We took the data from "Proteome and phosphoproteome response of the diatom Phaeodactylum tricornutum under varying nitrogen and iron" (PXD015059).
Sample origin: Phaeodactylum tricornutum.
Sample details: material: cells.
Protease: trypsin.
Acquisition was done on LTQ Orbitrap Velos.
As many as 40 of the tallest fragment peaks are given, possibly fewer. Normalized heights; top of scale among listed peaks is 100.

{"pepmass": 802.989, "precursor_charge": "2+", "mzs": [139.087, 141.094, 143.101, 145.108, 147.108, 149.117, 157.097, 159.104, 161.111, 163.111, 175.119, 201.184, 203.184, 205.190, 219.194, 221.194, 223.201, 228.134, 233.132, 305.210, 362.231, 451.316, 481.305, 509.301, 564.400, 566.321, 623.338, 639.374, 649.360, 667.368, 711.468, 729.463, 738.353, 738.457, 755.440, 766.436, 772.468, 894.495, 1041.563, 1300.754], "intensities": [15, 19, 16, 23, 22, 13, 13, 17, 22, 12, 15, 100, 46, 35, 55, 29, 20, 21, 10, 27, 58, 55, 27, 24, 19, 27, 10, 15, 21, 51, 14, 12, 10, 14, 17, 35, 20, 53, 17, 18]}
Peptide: [iTRAQ8plex]-GFGTVQFLK[iTRAQ8plex], probability 99%
Mods: an iTRAQ 8-plex tag on the N-terminus and an iTRAQ 8-plex tag on K9 | Elemental formula: C62[13C]14H121N17[15N]2O18 | Monoisotopic mass: 1603.9547 Da | Share of listed intensity explained: 42% | Backbone bonds with an ion: 8 of 8 | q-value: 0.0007 | Source protein: RRM domain-containing protein (PHATRDRAFT_51303, B7GER2) | Protein positions: 184-192 | Observed mass: 1603.963 Da | Stretches of unproven order: none
Peaks accounted for:
  305.21 intact tag
  362.23 b1
  451.32 y1
  481.31 a2
  509.30 b2
  564.40 y2
  566.32 b3
  639.37 a4
  649.36 b4-H2O
  667.37 b4
  711.47 y3
  766.44 b5
  894.50 b6
  1041.56 b7